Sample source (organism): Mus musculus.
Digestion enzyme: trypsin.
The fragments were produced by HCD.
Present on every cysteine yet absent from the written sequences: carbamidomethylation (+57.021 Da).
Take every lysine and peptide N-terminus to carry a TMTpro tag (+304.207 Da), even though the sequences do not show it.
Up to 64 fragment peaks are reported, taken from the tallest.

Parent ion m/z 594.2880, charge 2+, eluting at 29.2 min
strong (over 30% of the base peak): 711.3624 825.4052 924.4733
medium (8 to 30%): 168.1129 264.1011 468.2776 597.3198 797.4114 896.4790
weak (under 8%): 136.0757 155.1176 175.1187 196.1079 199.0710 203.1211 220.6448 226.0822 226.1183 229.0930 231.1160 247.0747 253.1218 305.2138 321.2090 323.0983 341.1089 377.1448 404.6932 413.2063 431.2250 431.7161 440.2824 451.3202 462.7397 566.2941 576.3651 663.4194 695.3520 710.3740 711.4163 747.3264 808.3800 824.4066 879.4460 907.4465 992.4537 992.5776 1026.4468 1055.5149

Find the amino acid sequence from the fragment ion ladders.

The precursor's neutral mass is 1186.561 Da, given m/z 594.2880 and charge 2+.

b series | from N-terminus | start H+ (1.007):
b1 468.2776: +467.2703 = Y with the terminal +304.21
b2 597.3198: +129.0422 = E
b3 711.3624: +114.0426 = N
b4 825.4052: +114.0428 = N
b5 924.4733: +99.0681 = V
b6 1055.5149: +131.0416 = M
Final b -> MH+ less water: 114.04 = N

YENNVMN is the matched peptide, and its calculated mass is 1186.561 Da.

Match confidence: confident
Fragment ions:
imm(Y): 136.0757
internal VM-CO: 203.1211
internal NN: 229.0930
internal VM: 231.1160
y2-NH3: 247.0747
y2: 264.1011
tag ion: 305.2138
a1: 440.2824
b1: 468.2776
b2: 597.3198
b3: 711.3624
a4: 797.4114
b4-NH3: 808.3800
b4: 825.4052
a5: 896.4790
b5-NH3: 907.4465
b5: 924.4733
b6: 1055.5149